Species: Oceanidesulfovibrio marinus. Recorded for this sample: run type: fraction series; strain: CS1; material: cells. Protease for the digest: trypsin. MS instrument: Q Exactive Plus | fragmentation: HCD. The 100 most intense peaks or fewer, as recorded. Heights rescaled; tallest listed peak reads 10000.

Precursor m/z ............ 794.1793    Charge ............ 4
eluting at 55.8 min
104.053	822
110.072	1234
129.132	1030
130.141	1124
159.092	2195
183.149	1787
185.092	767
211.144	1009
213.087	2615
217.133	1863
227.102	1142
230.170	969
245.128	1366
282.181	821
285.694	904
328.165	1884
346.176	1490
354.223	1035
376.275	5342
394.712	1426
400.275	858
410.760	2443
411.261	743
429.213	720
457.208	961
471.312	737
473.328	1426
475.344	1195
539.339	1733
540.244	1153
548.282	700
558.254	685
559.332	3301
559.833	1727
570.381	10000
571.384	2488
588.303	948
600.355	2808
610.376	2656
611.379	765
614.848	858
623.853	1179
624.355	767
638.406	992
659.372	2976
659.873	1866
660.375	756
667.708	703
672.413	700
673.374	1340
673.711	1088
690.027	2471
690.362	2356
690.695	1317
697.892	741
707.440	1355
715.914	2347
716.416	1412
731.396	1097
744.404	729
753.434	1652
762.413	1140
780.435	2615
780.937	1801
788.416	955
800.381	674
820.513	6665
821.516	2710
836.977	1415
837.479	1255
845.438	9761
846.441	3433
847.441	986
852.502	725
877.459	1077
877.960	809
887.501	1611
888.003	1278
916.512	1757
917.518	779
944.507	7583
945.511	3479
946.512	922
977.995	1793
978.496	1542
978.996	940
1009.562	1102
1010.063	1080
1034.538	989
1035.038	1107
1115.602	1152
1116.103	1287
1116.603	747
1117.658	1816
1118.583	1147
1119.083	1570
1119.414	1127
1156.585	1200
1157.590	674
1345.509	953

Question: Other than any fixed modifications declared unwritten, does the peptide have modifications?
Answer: Affirmative: a TMT 6/10/11-plex tag on the N-terminus and a TMT 6/10/11-plex tag on K26.

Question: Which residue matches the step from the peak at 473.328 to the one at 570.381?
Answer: The spacing comes out at 97.053. That corresponds to proline (P), residue mass 97.053.

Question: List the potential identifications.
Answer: [TMT6plex]-AVAEMGGVPDPFTLELAEPEALHPPK[TMT6plex]
Probability correct: 99%
Alternatives: none

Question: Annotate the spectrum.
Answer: 570.381 is y3, 845.438 is b7, 944.507 is b8, 376.275 is y1, 945.511 is b8 isotope, 846.441 is b7 isotope, 559.332 is y8++, 659.372 is y10++, 600.355 is b4, 213.087 is internal-PD, 780.435 is y12++, 571.384 is y3 isotope, 715.914 is y11++, 328.165 is internal-PFT-H2O, 659.873 is y10++ isotope, 217.133 is internal-PF-CO, 1117.658 is y8, 780.937 is y12++ isotope, 916.512 is a8, 559.833 is y8++ isotope, 887.501 is y14++, 346.176 is internal-PFT, 473.328 is y2, 836.977 is y13++, 716.416 is y11++ isotope, 245.128 is internal-PF, 707.440 is y4, 673.374 is y16+++, 1116.103 is y18++ isotope, 888.003 is y14++ isotope, 837.479 is y13++ isotope, 110.072 is imm H, 1156.585 is b10, 623.853 is y9++, 1115.602 is y18++, 227.102 is internal-EP, 130.141 is tag reporter, 1009.562 is y16++, 731.396 is b5, 673.711 is y16+++ isotope, 1010.063 is y16++ isotope, 354.223 is y4++, 129.132 is tag reporter, 847.441 is b7 2nd isotope, 230.170 is cleaved tag, 457.208 is internal-PDPF, 788.416 is b6, 588.303 is internal-PFTLE, 946.512 is b8 2nd isotope, 285.694 is y3++, 400.275 is b2, 614.848 is y9-H2O++, 104.053 is imm M, 917.518 is a8 isotope, 185.092 is internal-PD-CO, 624.355 is y9++ isotope, 660.375 is y10++ 2nd isotope, 1116.603 is y18++ 2nd isotope, 471.312 is b3, 548.282 is internal-PEALH, 558.254 is internal-PDPFT, 1157.590 is b10 isotope

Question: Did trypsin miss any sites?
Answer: No site was missed.

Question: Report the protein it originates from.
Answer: Transketolase (E8L03_20690, A0ABX6NNI3), residues 273 to 298 (other genes whose proteins hold it: 1).